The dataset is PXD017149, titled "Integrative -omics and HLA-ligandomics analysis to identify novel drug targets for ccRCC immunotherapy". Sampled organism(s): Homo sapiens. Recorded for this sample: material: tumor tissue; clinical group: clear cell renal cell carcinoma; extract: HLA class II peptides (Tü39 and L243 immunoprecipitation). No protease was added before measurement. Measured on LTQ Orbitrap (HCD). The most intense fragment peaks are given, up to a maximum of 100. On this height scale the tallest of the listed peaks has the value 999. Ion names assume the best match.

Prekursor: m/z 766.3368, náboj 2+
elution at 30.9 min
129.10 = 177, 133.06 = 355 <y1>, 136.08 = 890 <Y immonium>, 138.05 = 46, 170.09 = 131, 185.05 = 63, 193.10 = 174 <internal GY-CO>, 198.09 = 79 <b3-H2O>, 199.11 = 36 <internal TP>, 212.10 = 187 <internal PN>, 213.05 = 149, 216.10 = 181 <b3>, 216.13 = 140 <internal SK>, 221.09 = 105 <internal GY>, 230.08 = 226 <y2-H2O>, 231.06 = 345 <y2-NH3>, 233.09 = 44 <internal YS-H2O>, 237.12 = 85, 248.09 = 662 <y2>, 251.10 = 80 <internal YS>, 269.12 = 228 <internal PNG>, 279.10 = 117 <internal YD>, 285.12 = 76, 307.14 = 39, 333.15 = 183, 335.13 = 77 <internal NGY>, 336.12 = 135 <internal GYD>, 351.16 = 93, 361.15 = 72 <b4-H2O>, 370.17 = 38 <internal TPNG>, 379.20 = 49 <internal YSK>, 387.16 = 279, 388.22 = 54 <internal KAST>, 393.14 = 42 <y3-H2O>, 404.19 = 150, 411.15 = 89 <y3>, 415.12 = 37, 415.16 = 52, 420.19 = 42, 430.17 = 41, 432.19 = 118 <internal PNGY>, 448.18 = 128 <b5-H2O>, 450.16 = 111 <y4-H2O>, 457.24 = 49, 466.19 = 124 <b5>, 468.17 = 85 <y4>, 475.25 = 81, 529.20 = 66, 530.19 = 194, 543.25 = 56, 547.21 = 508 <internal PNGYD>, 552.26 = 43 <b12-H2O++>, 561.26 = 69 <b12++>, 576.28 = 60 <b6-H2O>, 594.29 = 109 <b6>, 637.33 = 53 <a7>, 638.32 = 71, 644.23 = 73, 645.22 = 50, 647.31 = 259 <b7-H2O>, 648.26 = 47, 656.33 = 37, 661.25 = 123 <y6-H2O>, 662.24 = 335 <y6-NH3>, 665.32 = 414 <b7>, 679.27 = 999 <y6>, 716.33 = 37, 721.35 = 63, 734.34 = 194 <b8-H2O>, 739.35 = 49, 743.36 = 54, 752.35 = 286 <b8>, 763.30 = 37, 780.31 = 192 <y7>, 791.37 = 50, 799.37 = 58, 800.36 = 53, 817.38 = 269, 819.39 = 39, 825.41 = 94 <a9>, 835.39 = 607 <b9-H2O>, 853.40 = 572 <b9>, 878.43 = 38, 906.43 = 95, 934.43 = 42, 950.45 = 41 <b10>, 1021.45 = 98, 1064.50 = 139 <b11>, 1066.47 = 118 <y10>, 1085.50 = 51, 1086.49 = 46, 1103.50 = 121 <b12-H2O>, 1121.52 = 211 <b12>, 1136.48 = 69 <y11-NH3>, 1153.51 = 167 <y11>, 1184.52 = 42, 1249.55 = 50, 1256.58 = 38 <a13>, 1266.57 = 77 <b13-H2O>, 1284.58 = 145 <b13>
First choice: GGTYSKASTPNGYDN
Probability: 0.99
Other possibilities: none close
Mods: none; Chemical formula: C64H94N18O26; Bonds covered: 12 of 14; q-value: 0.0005; From protein: Fibrinogen gamma chain (FGG, P02679); Protein positions: 377-391; Organism: Homo sapiens; Measured neutral mass: 1530.659 Da